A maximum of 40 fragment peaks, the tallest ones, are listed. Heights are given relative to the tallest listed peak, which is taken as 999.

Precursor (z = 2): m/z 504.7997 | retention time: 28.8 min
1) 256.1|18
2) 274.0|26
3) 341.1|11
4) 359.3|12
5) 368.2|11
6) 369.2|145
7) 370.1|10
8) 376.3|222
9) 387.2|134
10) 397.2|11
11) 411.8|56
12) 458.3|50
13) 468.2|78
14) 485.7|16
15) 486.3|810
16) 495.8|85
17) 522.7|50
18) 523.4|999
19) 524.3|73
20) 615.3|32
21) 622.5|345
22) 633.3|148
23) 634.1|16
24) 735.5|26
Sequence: DASLVFK[TMT6plex] - 99%
Modifications: a TMT 6/10/11-plex tag on K7
Molecular formula: C44[13C]4H78N9[15N]O13
Calculated mass: 1007.5854 Da
Mass error: -0.6 ppm
Backbone bonds with an ion: 5 of 6
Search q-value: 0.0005
Observed mass: 1007.585 Da
Annotation: b3-H2O at 256.1, b3 at 274.0, b4-H2O at 369.2, b4-H2O iso1 at 370.1, y1 at 376.3, b4 at 387.2, y5++ at 411.8, a5 at 458.3, b5-H2O at 468.2, b5 at 486.3, parent-H2O++ at 495.8, y2 at 523.4, y2 iso1 at 524.3, b6-H2O at 615.3, y3 at 622.5, b6 at 633.3, b6 iso1 at 634.1, y4 at 735.5

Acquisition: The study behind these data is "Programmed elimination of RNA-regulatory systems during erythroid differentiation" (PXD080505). Species in the dataset: Homo sapiens and Mus musculus. Recorded for this sample: material: sorted blood reticulocytes; method: TMT multiplexed, SPS-MS3 with FAIMS; fraction: BPRP fraction 01. The peptides result from digestion with trypsin. Fragmentation mode: CID. Fragment m/z values are accurate only to about 0.5.